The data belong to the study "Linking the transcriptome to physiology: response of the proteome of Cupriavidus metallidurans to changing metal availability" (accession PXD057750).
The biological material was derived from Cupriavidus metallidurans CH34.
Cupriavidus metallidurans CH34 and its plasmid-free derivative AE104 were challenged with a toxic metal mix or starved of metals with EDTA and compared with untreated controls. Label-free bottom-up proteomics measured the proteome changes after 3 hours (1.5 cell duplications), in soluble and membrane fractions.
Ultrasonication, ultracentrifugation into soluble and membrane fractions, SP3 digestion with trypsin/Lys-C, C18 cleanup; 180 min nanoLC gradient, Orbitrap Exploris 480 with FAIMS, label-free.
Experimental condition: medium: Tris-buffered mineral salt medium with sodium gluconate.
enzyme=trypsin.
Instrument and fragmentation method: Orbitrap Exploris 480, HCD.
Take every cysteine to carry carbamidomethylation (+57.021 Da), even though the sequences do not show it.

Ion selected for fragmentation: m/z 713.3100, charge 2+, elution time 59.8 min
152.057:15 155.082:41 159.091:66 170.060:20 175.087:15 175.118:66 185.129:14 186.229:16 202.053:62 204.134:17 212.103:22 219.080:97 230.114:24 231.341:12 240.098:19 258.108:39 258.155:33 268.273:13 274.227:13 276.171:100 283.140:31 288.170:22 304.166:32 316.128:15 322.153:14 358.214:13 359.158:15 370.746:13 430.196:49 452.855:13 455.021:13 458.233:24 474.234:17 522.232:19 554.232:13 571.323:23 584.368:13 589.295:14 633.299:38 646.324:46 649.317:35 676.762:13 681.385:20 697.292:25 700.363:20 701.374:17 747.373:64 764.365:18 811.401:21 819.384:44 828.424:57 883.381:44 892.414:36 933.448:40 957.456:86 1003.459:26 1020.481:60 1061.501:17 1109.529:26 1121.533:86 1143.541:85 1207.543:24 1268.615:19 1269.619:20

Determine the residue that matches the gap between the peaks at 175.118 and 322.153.
The match is methionine (M) with oxidation: gap 147.035, residue mass 147.035.

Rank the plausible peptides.
* AM(+15.99)WEQELAEM(+15.99)R (0.99)

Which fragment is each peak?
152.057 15 ?
155.082 41 b2-CH4SO
159.091 66 Imm-W
170.060 20 ?
175.087 15 ?
175.118 66 y1
185.129 14 ?
186.229 16 ?
202.053 62 ?
204.134 17 ?
212.103 22 ?
219.080 97 b2
230.114 24 ?
231.341 12 ?
240.098 19 ?
258.108 39 ?
258.155 33 y2-CH4SO
268.273 13 ?
274.227 13 ?
276.171 100 ?
283.140 31 ?
288.170 22 ?
304.166 32 ?
316.128 15 ?
322.153 14 y2
358.214 13 ?
359.158 15 ?
370.746 13 ?
430.196 49 ?
452.855 13 ?
455.021 13 ?
458.233 24 y4-CH4SO
474.234 17 ?
522.232 19 y4
554.232 13 ?
571.323 23 ?
584.368 13 ?
589.295 14 ?
633.299 38 ?
646.324 46 ?
649.317 35 ?
676.762 13 ?
681.385 20 ?
697.292 25 ?
700.363 20 y6-CH4SO
701.374 17 ?
747.373 64 ?
764.365 18 y6
811.401 21 ?
819.384 44 ?
828.424 57 y7-CH4SO
883.381 44 ?
892.414 36 y7
933.448 40 ?
957.456 86 y8-CH4SO
1003.459 26 y8-H2O
1020.481 60 ?
1061.501 17 ?
1109.529 26 ?
1121.533 86 ?
1143.541 85 y9-CH4SO
1207.543 24 y9
1268.615 19 ?
1269.619 20 ?

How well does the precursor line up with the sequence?
Theoretical m/z = 713.3105, thus error = -0.7 ppm.

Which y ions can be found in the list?
y1, y2, y4, y6, y7 and y9.

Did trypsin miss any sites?
No missed cleavages.